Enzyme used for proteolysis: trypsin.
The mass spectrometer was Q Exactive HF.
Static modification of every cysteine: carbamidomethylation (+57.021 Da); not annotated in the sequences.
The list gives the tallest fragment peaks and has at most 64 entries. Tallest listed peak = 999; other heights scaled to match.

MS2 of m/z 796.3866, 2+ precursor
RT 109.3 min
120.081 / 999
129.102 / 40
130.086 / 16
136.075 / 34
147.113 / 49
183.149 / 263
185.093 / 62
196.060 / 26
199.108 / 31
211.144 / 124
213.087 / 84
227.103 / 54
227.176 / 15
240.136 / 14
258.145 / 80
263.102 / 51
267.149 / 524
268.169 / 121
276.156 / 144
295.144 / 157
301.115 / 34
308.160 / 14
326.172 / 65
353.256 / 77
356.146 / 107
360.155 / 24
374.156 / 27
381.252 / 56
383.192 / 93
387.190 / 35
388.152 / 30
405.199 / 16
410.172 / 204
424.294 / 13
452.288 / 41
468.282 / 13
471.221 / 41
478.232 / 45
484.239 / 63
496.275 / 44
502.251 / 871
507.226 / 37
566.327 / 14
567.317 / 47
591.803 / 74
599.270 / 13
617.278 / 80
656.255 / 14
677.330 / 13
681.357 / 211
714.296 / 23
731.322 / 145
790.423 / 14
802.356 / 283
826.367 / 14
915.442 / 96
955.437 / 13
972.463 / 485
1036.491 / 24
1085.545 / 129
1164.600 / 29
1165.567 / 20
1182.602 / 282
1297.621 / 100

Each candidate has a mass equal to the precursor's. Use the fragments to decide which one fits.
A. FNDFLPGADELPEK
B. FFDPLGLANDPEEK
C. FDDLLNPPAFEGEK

Pick B, FFDPLGLANDPEEK. Matching the b and y ions to the spectrum gives 3 for A, 17 for B and 3 for C.

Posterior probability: 99%
Fragment annotation: F immonium at 120.081, y4 at 502.251, a2 at 267.149, y9 at 972.463, y7 at 802.356, y11 at 1182.602, internal PL-CO at 183.149, b3 at 410.172, b2 at 295.144, y6 at 731.322, y2 at 276.156, y10 at 1085.545, internal PL at 211.144, internal PEE at 356.146, y12 at 1297.621, y8 at 915.442, internal DPLG at 383.192, internal DP at 213.087, y2-H2O at 258.145, y5 at 617.278, y11++ at 591.803, internal DPL at 326.172, y4-H2O at 484.239, internal DP-CO at 185.093, internal PLGL at 381.252, internal PE at 227.103, internal FD at 263.102, y1 at 147.113, internal PLGLA at 452.288, y1-H2O at 129.102, b4 at 507.226, y3-H2O at 387.190, internal AND at 301.115, internal PE-CO at 199.108, y11-H2O at 1164.600, internal FDP at 360.155, y6-NH3 at 714.296, y11-NH3 at 1165.567, y3 at 405.199, y1-NH3 at 130.086, internal PLGLAN at 566.327, y9-NH3 at 955.437, b6 at 677.330, y5-H2O at 599.270